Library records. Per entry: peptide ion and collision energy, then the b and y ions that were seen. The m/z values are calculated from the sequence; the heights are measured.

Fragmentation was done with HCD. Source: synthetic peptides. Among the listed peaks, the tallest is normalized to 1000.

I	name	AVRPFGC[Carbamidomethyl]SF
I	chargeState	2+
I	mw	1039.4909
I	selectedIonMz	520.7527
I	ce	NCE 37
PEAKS
> 166.086 1000 (y1)
> 171.113 111 (b2)
> 253.118 440 (y2)
> 314.682 32 (b6 2+)
> 327.214 496 (b3)
> 394.697 30 (b7 2+)
> 424.267 34 (b4)
> 571.335 183 (b5)
> 628.357 511 (b6)
> 714.292 30 (y6)
> 788.387 309 (b7)
> 870.393 219 (y7)
> 875.419 152 (b8)

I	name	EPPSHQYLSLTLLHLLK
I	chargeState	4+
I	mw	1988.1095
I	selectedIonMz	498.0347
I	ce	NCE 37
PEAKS
> 147.113 414 (y1)
> 187.144 426 (y3 2+)
> 227.103 24 (b2)
> 255.674 97 (y4 2+)
> 260.197 258 (y2)
> 312.216 90 (y5 2+)
> 368.758 86 (y6 2+)
> 373.281 347 (y3)
> 419.281 249 (y7 2+)
> 475.823 68 (y8 2+)
> 510.340 1000 (y4)
> 519.340 58 (y9 2+)
> 526.984 16 (y13 3+)
> 575.882 19 (y10 2+)
> 623.424 919 (y5)
> 736.508 626 (y6)
> 837.556 998 (y7)
> 950.640 165 (y8)
> 1037.672 214 (y9)
> 1150.756 54 (y10)
> 1313.819 26 (y11)

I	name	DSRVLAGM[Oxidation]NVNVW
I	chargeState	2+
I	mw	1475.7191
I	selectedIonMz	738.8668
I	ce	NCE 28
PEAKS
> 203.066 7 (b2)
> 205.097 585 (y1)
> 304.166 404 (y2)
> 350.193 7 (b7 2+)
> 359.167 101 (b3)
> 418.208 40 (y3)
> 423.711 100 (b8 2+)
> 458.236 135 (b4)
> 480.732 329 (b9 2+)
> 517.277 12 (y4)
> 530.266 575 (b10 2+)
> 571.320 387 (b5)
> 587.288 280 (b11 2+)
> 636.822 1000 (b12 2+)
> 642.357 313 (b6)
> 699.378 57 (b7)
> 835.377 6 (y7)
> 846.414 128 (b8)
> 906.414 8 (y8)
> 960.457 153 (b9)
> 1019.498 3 (y9)
> 1059.525 224 (b10)
> 1173.568 279 (b11)
> 1272.636 153 (b12)

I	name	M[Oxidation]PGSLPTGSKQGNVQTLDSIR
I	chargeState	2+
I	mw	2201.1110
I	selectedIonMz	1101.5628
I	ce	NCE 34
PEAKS
> 175.119 226 (y1)
> 245.095 271 (b2)
> 288.203 44 (y2)
> 302.117 109 (b3)
> 375.235 670 (y3)
> 389.149 201 (b4)
> 490.262 158 (y4)
> 502.233 175 (b5)
> 603.346 64 (y5)
> 704.394 186 (y6)
> 751.900 59 (y14 2+)
> 802.424 52 (y15 2+)
> 832.452 176 (y7)
> 850.950 660 (y16 2+)
> 907.492 149 (y17 2+)
> 931.521 118 (y8)
> 951.008 29 (y18 2+)
> 979.519 97 (y19 2+)
> 1028.045 223 (y20 2+)
> 1045.564 70 (y9)
> 1102.585 615 (y10)
> 1230.644 340 (y11)
> 1358.739 144 (y12)
> 1445.771 114 (y13)
> 1502.792 164 (y14)
> 1603.840 86 (y15)
> 1700.893 1000 (y16)
> 1813.977 54 (y17)

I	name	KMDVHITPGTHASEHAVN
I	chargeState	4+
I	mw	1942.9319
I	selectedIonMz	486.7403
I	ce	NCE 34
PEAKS
> 133.061 1000 (y1)
> 232.129 107 (y2)
> 306.152 145 (b5 2+)
> 362.694 69 (b6 2+)
> 375.170 146 (b3)
> 406.541 52 (b11 3+)
> 413.218 199 (b7 2+)
> 440.225 28 (y4)
> 459.231 54 (b13 3+)
> 461.744 31 (b8 2+)
> 474.238 94 (b4)
> 490.908 96 (y14 3+)
> 502.245 169 (b14 3+)
> 523.930 33 (y15 3+)
> 540.779 42 (b10 2+)
> 547.932 267 (b15 3+)
> 560.263 148 (y11 2+)
> 571.611 51 (b16 3+)
> 605.953 40 (y17 3+)
> 609.308 50 (b11 2+)
> 610.786 61 (y12 2+)
> 611.297 291 (b5)
> 644.827 36 (b12 2+)
> 656.300 83 (y6)
> 688.343 36 (b13 2+)
> 724.381 55 (b6)
> 727.337 81 (y7)
> 735.858 53 (y14 2+)
> 752.864 153 (b14 2+)
> 821.394 32 (b15 2+)
> 825.429 82 (b7)

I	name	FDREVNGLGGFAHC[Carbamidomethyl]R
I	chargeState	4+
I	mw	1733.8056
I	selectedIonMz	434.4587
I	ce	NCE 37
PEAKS
> 175.119 370 (y1)
> 236.608 539 (y3 2+)
> 272.126 347 (y4 2+)
> 274.627 61 (b4 2+)
> 335.150 548 (y2)
> 345.661 209 (y5 2+)
> 374.171 178 (y6 2+)
> 402.682 580 (y7 2+)
> 419.204 231 (b3)
> 459.224 29 (y8 2+)
> 472.209 767 (y3)
> 487.735 22 (y9 2+)
> 543.246 1000 (y4)
> 548.246 294 (b4)
> 647.315 168 (b5)
> 690.314 154 (y5)
> 747.336 184 (y6)
> 761.358 65 (b6)
> 804.357 647 (y7)
> 818.379 201 (b7)

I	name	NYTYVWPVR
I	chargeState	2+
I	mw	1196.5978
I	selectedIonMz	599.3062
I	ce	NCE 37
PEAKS
> 175.119 275 (y1)
> 274.187 20 (y2)
> 278.114 336 (b2)
> 371.240 446 (y3)
> 379.161 113 (b3)
> 557.319 661 (y4)
> 641.293 6 (b5)
> 656.388 522 (y5)
> 819.451 685 (y6)
> 920.499 1000 (y7)
> 1083.562 23 (y8)

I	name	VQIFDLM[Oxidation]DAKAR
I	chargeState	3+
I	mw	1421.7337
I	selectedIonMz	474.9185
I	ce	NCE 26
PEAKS
> 175.119 48 (y1)
> 223.148 15 (y4 2+)
> 228.134 493 (b2)
> 246.156 47 (y2)
> 341.218 54 (b3)
> 354.179 16 (y6 2+)
> 374.251 20 (y3)
> 410.721 155 (y7 2+)
> 445.288 27 (y4)
> 468.234 187 (y8 2+)
> 541.769 646 (y9 2+)
> 560.315 99 (y5)
> 598.311 1000 (y10 2+)
> 662.340 88 (y11 2+)
> 707.350 80 (y6)
> 716.398 19 (b6)
> 820.435 46 (y7)
> 935.461 158 (y8)
> 1082.530 63 (y9)

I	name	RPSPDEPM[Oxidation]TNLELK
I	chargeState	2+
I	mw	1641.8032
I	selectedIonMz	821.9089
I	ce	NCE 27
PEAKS
> 147.113 715 (y1)
> 254.161 123 (b2)
> 260.197 1000 (y2)
> 389.239 330 (y3)
> 463.705 123 (b8 2+)
> 514.229 174 (b9 2+)
> 553.273 843 (b5)
> 571.251 324 (b10 2+)
> 627.793 686 (b11 2+)
> 682.315 841 (b6)
> 692.314 667 (b12 2+)
> 748.856 327 (b13 2+)
> 926.404 172 (b8)
> 961.502 421 (y8)
> 1090.545 377 (y9)
> 1141.494 325 (b10)
> 1383.621 898 (b12)
> 1496.705 284 (b13)

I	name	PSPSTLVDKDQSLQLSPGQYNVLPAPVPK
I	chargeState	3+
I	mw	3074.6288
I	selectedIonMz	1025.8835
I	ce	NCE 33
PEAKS
> 147.113 145 (y1)
> 185.092 291 (b2)
> 244.166 869 (y2)
> 440.287 320 (y4)
> 470.225 73 (b5)
> 511.324 86 (y5)
> 583.309 144 (b6)
> 608.377 1000 (y6)
> 682.377 262 (b7)
> 690.388 202 (y13 2+)
> 721.461 292 (y7)
> 733.904 131 (y14 2+)
> 748.883 76 (b14 2+)
> 797.404 170 (b8)
> 820.529 89 (y8)
> 934.572 128 (y9)
> 1097.635 112 (y10)
> 1379.768 478 (y13)
> 1466.800 196 (y14)

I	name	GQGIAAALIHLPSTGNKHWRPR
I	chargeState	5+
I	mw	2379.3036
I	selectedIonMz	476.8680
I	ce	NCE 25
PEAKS
> 175.119 12 (y1)
> 186.087 273 (b2)
> 243.109 88 (b3)
> 350.862 12 (y8 3+)
> 356.193 13 (b4)
> 376.209 13 (y5 2+)
> 384.544 9 (y9 3+)
> 445.906 83 (y11 3+)
> 483.600 37 (y12 3+)
> 497.278 16 (y7 2+)
> 525.789 42 (y8 2+)
> 529.287 226 (y13 3+)
> 566.982 140 (y14 3+)
> 576.313 49 (y9 2+)
> 604.676 156 (y15 3+)
> 615.354 20 (b13 2+)
> 619.829 41 (y10 2+)
> 628.355 540 (y16 3+)
> 652.034 407 (y17 3+)
> 668.355 422 (y11 2+)
> 675.713 1000 (y18 3+)
> 724.897 113 (y12 2+)
> 793.427 182 (y13 2+)
> 849.969 55 (y14 2+)
> 906.511 14 (y15 2+)

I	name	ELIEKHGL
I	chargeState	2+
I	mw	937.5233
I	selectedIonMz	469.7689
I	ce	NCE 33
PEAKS
> 132.102 64 (y1)
> 189.123 141 (y2)
> 243.134 352 (b2)
> 292.164 41 (y5 2+)
> 326.182 1000 (y3)
> 348.706 305 (y6 2+)
> 356.218 23 (b3)
> 375.711 5 (b6 2+)
> 404.222 185 (b7 2+)
> 405.248 124 (y7 2+)
> 454.277 349 (y4)
> 485.261 8 (b4)
> 583.320 669 (y5)
> 613.356 3 (b5)
> 696.404 502 (y6)
> 807.436 49 (b7)
> 809.488 30 (y7)

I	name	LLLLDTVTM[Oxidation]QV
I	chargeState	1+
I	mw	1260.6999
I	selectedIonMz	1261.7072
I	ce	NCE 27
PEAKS
> 227.175 302 (b2)
> 246.145 279 (y2)
> 340.259 463 (b3)
> 393.180 438 (y3)
> 453.344 202 (b4)
> 494.228 1000 (y4)
> 568.370 314 (b5)
> 593.296 244 (y5)
> 669.418 720 (b6)
> 694.344 337 (y6)
> 768.487 622 (b7)
> 869.534 415 (b8)
> 1016.570 260 (b9)
> 1035.539 206 (y9)
> 1144.628 325 (b10)